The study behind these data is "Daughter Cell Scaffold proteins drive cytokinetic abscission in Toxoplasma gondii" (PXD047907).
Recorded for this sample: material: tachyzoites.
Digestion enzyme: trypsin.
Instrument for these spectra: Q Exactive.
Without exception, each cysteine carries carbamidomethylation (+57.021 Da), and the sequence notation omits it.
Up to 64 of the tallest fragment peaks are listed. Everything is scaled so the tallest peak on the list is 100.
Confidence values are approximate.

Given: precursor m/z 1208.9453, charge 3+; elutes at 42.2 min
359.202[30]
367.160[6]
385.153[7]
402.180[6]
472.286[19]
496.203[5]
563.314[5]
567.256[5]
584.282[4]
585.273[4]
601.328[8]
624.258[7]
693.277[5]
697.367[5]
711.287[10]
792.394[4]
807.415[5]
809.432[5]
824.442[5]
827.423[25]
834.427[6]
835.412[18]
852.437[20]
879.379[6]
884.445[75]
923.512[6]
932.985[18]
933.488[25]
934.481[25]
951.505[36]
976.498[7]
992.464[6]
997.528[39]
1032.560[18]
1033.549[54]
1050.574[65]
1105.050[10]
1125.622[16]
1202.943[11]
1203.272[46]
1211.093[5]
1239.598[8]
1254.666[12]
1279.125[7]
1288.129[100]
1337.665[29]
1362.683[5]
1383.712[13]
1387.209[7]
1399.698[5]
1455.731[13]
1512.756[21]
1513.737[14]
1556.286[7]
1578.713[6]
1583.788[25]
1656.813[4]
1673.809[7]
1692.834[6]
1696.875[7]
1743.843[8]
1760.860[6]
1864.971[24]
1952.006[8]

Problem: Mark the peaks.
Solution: y3 +PSR (359.202), y4 +I (472.286), y5 +E (601.328), y7 +PE (827.423), y8 +G (884.445), y9 +L (997.528), y10 +K (1125.622), y10(2+) (563.314), y11 +E (1254.666), y12 +E (1383.712), y13 +E (1512.756), y14 +A (1583.788), y14(2+) (792.394), y15 +L (1696.875), y17 +PA (1864.971), y17(2+) (932.985), y18 +S (1952.006), y18(2+) (976.498), y20(2+) +EQ (1105.050), y22(2+) +PD (1211.093), y23(2+) +G (1239.598), y24(2+) +P (1288.129), y25(2+) +V (1337.665), y26(2+) +V (1387.209), y27(2+) +H (1455.731), b3 +QLC (402.180), b7 (852.437), b8 +V (951.505), b9 +V (1050.574), b16 (1760.860), b26(2+) (1399.698), y24-H2O(2+) (1279.125), b3-NH3 (385.153), b5-H2O (584.282), b5-NH3 (585.273), b6-H2O (697.367), b7-H2O (834.427), b7-NH3 (835.412), b8-H2O (933.488), b8-NH3 (934.481), b9-H2O (1032.560), b9-NH3 (1033.549), b15-NH3 (1656.813), b16-NH3 (1743.843), b25-NH3(2+) (1362.683), a7 (824.442), a8 (923.512), prec-H2O(3+) (1202.943), prec-NH3(3+) (1203.272), internal PGPD (367.160), internal PGPDE (496.203), internal PGPDEQ (624.258)

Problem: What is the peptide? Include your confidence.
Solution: QLCLSLHVVPGPDEQSPALAEEEKLGPEEIPSR
Confidence: 99%

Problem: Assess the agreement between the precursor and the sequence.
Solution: The calculated m/z is 1208.9453, so the error is 0.0 ppm.

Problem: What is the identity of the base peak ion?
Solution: That's y24(2+) at m/z 1288.129, in other words the last 24 residues (PGPDEQSPALAEEEKLGPEEIPSR), charge 2+.

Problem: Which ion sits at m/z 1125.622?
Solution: Peak m/z 1125.622 -> y10: the last 10 residues (KLGPEEIPSR), charge 1+.